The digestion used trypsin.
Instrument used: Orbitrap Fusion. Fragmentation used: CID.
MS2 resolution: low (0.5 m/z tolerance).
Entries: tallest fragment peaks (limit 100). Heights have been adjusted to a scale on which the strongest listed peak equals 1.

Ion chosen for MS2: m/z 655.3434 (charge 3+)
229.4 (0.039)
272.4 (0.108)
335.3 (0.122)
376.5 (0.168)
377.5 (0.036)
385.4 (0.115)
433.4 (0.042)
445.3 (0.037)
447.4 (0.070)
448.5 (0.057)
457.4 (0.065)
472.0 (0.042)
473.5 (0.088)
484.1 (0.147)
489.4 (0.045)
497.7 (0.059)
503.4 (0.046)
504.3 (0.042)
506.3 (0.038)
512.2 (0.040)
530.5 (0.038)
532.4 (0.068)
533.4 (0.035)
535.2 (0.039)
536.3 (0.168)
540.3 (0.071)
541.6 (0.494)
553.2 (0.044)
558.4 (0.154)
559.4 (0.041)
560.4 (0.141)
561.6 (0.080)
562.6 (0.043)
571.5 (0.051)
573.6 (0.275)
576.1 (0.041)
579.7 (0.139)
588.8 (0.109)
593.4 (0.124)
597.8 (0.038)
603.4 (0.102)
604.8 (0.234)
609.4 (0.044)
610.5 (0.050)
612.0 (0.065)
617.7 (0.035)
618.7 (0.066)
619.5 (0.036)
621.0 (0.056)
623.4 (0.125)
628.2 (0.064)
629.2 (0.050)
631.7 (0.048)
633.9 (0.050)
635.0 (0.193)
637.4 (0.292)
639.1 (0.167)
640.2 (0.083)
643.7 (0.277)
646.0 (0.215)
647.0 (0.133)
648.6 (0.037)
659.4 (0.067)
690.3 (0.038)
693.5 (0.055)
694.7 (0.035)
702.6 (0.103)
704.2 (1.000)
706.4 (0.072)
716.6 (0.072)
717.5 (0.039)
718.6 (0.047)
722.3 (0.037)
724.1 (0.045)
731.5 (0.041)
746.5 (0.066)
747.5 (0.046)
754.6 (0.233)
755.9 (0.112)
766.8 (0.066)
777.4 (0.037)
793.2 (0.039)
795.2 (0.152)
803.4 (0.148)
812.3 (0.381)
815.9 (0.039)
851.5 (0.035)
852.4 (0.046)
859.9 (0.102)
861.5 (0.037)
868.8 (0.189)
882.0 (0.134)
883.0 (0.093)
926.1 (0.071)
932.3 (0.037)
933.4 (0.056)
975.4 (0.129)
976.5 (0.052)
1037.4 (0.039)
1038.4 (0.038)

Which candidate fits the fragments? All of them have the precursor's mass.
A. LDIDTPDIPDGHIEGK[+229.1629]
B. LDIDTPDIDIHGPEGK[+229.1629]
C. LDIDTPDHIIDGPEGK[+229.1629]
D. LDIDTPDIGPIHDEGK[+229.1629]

LDIDTPDIDIHGPEGK[+229.1629], option B.

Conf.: 99%
Interpreted peaks: y1 (376.5), y1 iso1 (377.5), y7^2+ (484.1), y8^2+ (541.6), b5 (558.4), b5 iso1 (559.4), y14^3+ (579.7), b6-H2O (637.4), y4 (659.4), y11^2+ (704.2), y12^2+ (754.6), b15^2+ (795.2), y13^2+ (812.3), y14^2+ (868.8)